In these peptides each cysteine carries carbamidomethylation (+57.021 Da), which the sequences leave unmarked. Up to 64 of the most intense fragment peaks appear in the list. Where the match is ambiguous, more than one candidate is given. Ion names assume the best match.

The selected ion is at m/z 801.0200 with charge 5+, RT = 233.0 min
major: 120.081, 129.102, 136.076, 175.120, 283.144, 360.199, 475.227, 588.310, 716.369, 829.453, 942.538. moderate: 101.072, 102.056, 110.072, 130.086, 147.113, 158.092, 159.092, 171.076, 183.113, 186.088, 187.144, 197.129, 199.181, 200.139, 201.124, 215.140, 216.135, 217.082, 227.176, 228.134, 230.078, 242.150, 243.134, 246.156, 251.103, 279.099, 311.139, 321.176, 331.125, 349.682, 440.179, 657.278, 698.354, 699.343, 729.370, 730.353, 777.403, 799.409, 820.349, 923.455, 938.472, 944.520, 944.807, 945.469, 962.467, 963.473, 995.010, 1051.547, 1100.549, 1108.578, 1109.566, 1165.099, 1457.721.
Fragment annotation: 175.120 y1, 246.156 y2, 360.199 y3, 475.227 y4, 588.310 y5, 716.369 y6, 829.453 y7, 942.538 y8, 279.099 b2, 657.278 b5, 820.349 b6, 938.472 b15^2+, 995.010 b16^2+, 1051.547 b17^2+, 1108.578 b18^2+, 1165.099 b19^2+, 158.092 y1-17, 698.354 y6-18, 699.343 y6-17, 349.682 y6-18^2+, 777.403 y14-17^2+, 251.103 a2, 186.088 int(NA), 187.144 int(TI-28), 197.129 int(TI-18), 199.181 int(IL-28), 200.139 int(LN-28), 215.140 int(TI), 216.135 int(SK), 217.082 int(TD), 227.176 int(IL), 228.134 int(LN), 230.078 int(DN), 242.150 int(QI), 331.125 int(TDN), 101.072 imm(Q), 136.076 imm(Y)
Match: DYSKYYKTIDDLKNQILNLTTDNANILLQIDNAR isolated at M+1
Assignment confidence: 85%
Lower-ranked matches: none of these (confidence 15%)
Modifications: none
Molecular formula: C176H283N47O59
Calculated monoisotopic mass: 3999.0589 Da
Share of listed intensity explained: 64%
Bond coverage: 16 of 33
From protein: Keratin, type I cytoskeletal 10 (KRT10, P13645)
Protein's organism: Homo sapiens
Neutral mass: 4000.064 Da (M+1 peak)
Stretches of unproven order: D1-Y2, S3-Y5, K7-Q15, T20-I26

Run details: In terms of species, the sample is from Homo sapiens. Sample details: material: peripheral blood mononuclear cells; treatment: untreated control; extract: nuclear proteins; method: Q Exactive LC-MS/MS. Proteins were cut into peptides with trypsin. MS2 fragmentation method: HCD.